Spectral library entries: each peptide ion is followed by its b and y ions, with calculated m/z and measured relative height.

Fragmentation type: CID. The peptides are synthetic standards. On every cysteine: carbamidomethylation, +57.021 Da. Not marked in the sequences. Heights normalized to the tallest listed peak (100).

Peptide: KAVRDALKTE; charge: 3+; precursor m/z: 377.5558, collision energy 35
501.7826:100% "y9++"
466.2640:22% "y8++"
299.2078:11% "b3"
441.7796:11% "b8++"
492.3035:11% "b9++"
249.1081:6% "y2"

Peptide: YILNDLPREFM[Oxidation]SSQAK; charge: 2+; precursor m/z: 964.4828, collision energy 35
1309.6569:100% "y11"
1196.5729:75% "y10"
826.4091:60% "y14++"
655.3321:55% "y11++"
619.3086:41% "b5"
1710.8156:30% "b14"
1261.6576:27% "b10"
1114.5891:26% "b9"
891.4300:25% "b15++"
943.4189:24% "y8"
769.8670:22% "y13++"
1408.6930:21% "b11"
1781.8527:19% "b15"
1582.7570:16% "b13"
732.3926:15% "b6"
712.8456:14% "y12++"
814.3763:14% "y7"
1495.7250:14% "b12"
882.9511:12% "y15++"
1099.5200:12% "y9"
520.2725:11% "y5"
855.9114:11% "b14++"
985.5466:11% "b8"
1538.7268:11% "y13"
704.8501:10% "b11++"
1424.6838:10% "y12"
667.3079:9% "y6"
791.8821:8% "b13++"
829.4454:8% "b7"
346.2085:6% "y3"
390.2387:6% "b3"
277.1547:5% "b2"
433.2405:5% "y4"
504.2816:5% "b4"
557.7982:5% "b9++"
748.3661:5% "b12++"
1651.8108:5% "y14"
598.7900:4% "y10++"
631.3324:4% "b10++"
472.2131:2% "y8++"
1764.8949:1% "y15"

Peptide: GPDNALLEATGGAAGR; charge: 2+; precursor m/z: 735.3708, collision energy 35
789.3849:100% "y9"
902.4690:94% "y10"
660.3423:73% "y8"
488.2576:52% "y6"
589.3052:52% "y7"
1015.5531:49% "y11"
681.3566:17% "b7"
431.2361:15% "y5"
810.3992:15% "b8"
881.4363:12% "b9"
982.4840:12% "b10"
568.2725:10% "b6"
1086.5902:9% "y12"
303.1775:8% "y3"
455.1885:8% "b5"
374.2146:6% "y4"
1238.6012:6% "b14"
232.1404:5% "y2"
1039.5055:5% "b11"
1167.5641:5% "b13"
1200.6332:5% "y13"
270.1085:4% "b3"
384.1514:4% "b4"
706.8600:3% "y15++"
1096.5270:3% "b12"
1295.6227:2% "b15"
600.8202:1% "y13++"
1315.6600:1% "y14"

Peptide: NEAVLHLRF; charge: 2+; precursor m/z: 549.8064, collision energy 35
685.4144:100% "y5"
467.2669:94% "b8++"
315.1299:69% "b3"
572.3303:61% "y4"
855.5200:43% "y7"
244.0928:40% "b2"
428.2636:40% "y7++"
784.4828:39% "y6"
414.1983:32% "b4"
435.2714:30% "y3"
527.2824:23% "b5"
322.1874:21% "y2"
664.3413:17% "b6"
166.0863:14% "y1"
492.7849:14% "y8++"
777.4254:10% "b7"
343.2108:8% "y5++"
933.5265:6% "b8"
392.7451:4% "y6++"
984.5625:3% "y8"
286.6688:1% "y4++"
332.6743:1% "b6++"
389.2163:1% "b7++"

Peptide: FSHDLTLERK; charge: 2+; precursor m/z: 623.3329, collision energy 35
506.2827:100% "y8++"
759.4723:41% "y6"
549.7988:38% "y9++"
874.4993:38% "y7"
600.2776:25% "b5"
487.1936:22% "b4"
646.3882:22% "y5"
303.2139:12% "y2"
437.7533:12% "y7++"
545.3406:12% "y4"
550.2802:12% "b9++"
943.4520:12% "b8"
1099.5531:9% "b9"
372.1666:6% "b3"
432.2565:6% "y3"
701.3253:6% "b6"
1011.5582:6% "y8"
814.4094:3% "b7"

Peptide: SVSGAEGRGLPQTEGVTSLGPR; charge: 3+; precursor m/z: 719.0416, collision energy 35
621.3279:100% "y12++"
914.4690:99% "b10"
985.0085:59% "y20++"
786.4468:34% "y8"
915.4894:34% "y9"
630.3569:29% "y6"
685.3389:27% "b14++"
942.4765:20% "b20++"
813.9077:18% "b17++"
763.3839:17% "b16++"
877.4632:15% "y17++"
329.1932:14% "y3"
529.3093:13% "y5"
812.9419:12% "y16++"
941.4925:12% "y19++"
706.3806:9% "y14++"
857.4238:9% "b18++"
1016.5371:8% "y10"
1241.6484:8% "y12"
442.2773:7% "y4"
729.4254:7% "y7"
458.2484:6% "y9++"
570.2938:6% "b12++"
912.9818:5% "y18++"
272.1717:4% "y2"
508.7722:3% "y10++"
677.8699:3% "y13++"
744.3635:3% "b8"
531.2409:2% "b6"
801.3849:2% "b9"
1139.5803:2% "b12"
274.1397:1% "b3"
506.2645:1% "b11++"
1144.5957:1% "y11"

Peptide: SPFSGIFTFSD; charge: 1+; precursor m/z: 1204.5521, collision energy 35
984.4825:100% "b9"
736.3665:50% "b7"
1071.5145:48% "b10"
837.4141:41% "b8"
589.2980:38% "b6"
873.3989:17% "y8"
1020.4673:16% "y9"
616.2613:8% "y5"
786.3668:8% "y7"
476.2140:5% "b5"
1117.5200:5% "y10"
729.3454:3% "y6"
469.1929:2% "y4"